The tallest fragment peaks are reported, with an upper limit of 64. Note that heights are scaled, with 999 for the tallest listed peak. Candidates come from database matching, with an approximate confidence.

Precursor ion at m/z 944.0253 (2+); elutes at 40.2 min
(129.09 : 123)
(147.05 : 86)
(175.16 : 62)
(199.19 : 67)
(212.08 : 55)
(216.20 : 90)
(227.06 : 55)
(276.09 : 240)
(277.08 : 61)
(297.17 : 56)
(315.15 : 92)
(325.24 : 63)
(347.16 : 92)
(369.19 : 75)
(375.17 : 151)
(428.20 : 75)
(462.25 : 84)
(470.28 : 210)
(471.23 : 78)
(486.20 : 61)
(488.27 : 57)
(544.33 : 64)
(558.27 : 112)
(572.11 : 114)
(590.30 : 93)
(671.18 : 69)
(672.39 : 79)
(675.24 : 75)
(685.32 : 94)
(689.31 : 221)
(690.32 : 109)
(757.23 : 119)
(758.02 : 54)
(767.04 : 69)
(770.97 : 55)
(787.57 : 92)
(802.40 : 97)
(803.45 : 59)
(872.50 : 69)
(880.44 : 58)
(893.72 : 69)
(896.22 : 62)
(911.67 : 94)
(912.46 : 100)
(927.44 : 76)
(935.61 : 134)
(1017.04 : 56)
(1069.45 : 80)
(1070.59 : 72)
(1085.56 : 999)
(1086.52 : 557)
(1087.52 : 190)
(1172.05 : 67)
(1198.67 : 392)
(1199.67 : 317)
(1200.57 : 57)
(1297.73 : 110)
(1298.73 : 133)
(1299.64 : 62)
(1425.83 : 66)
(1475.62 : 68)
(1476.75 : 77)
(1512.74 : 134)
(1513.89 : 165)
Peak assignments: 147.05 -> y1 +K; 558.27 -> y5; 787.57 -> y8 +SAA; 1085.56 -> y11 +PNS; 1198.67 -> y12 +L; 1297.73 -> y13 +V; 1425.83 -> y14 +Q; 1512.74 -> y15 +S; 757.23 -> y15 2+; 276.09 -> b3 +GAF; 375.17 -> b4 +V; 462.25 -> b5 +S; 590.30 -> b6 +Q; 689.31 -> b7 +V; 802.40 -> b8 +L; 572.11 -> b6-H2O; 671.18 -> b7-H2O; 672.39 -> b7-NH3; 347.16 -> a4; 129.09 -> b2 or y1-H2O; 690.32 -> b7 iso1; 803.45 -> b8 iso1; 1086.52 -> y11 iso1; 1199.67 -> y12 iso1
Candidates, best first:
* GAFVSQVLPNSSAAK(+42.01)AGIK | fairly confident
Share of listed intensity explained: 58% | Bonds covered: 9 of 18 | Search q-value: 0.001 | Precursor neutral mass: 1886.036 Da

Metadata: Digestion protease: trypsin. Instrument: Orbitrap Fusion, HCD. The fragment scans are low resolution (about ±0.5 m/z).